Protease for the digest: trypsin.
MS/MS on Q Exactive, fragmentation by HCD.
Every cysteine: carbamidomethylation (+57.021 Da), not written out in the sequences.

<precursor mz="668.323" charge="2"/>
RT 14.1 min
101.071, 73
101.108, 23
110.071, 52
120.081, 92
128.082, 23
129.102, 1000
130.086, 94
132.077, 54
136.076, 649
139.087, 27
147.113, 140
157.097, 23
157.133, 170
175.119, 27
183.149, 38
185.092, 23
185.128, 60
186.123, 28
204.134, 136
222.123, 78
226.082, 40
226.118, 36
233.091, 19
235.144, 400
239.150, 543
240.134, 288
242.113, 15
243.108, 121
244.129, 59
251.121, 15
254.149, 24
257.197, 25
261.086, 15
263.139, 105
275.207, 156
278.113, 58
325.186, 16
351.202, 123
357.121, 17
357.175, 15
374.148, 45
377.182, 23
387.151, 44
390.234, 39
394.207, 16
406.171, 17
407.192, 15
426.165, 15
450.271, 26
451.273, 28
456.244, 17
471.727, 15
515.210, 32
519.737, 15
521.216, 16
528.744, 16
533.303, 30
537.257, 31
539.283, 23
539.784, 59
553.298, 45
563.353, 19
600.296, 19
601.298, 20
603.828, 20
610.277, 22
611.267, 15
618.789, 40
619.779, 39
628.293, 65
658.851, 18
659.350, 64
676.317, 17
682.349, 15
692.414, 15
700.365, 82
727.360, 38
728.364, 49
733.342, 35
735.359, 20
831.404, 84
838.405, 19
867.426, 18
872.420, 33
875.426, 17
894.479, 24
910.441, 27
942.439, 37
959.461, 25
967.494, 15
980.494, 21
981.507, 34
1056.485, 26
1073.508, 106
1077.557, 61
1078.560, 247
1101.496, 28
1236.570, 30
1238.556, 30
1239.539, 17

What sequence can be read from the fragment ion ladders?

The precursor appears at m/z 668.323 with charge 2+; its neutral mass is 1334.631 Da.

y ladder from the C-terminus, baseline water + proton = 19.018:
y1 147.113: +128.095 = K
y2 275.207: +128.094 = K
y3 390.234: +115.027 = D
y4 553.298: +163.064 = Y
y5 700.365: +147.067 = F
y6 831.404: +131.039 = M
y7 959.461: +128.057 = Q
y8 1073.508: +114.047 = N
y9 1236.570: +163.062 = Y
Step from the final y ion to the whole peptide (MH+): 99.07 = V

b ladder from the N-terminus, baseline proton = 1.007:
b2 263.139: +262.132 = perhaps V + Y (order unknown)
b3 377.182: +114.043 = N

Peptide match VYNQMFYDKK; calc. mass 1334.633 Da.

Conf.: very strong, 99%
Ions assigned: 101.071 is immonium Q; 101.108 is immonium K; 120.081 is immonium F; 129.102 is y1-H2O; 130.086 is y1-NH3; 136.076 is immonium Y; 147.113 is y1; 235.144 is a2; 257.197 is y2-H2O; 263.139 is b2; 275.207 is y2; 374.148 is internal-NQM; 377.182 is b3; 390.234 is y3; 406.171 is internal-YNQ; 407.192 is internal-YDK; 426.165 is internal-FYD; 471.727 is y7-NH3++; 521.216 is internal-NQMF; 528.744 is y8-NH3++; 537.257 is y8++; 553.298 is y4; 610.277 is y9-NH3++; 618.789 is y9++; 682.349 is y5-H2O; 700.365 is y5; 831.404 is y6; 942.439 is y7-NH3; 959.461 is y7; 1056.485 is y8-NH3; 1073.508 is y8; 1236.570 is y9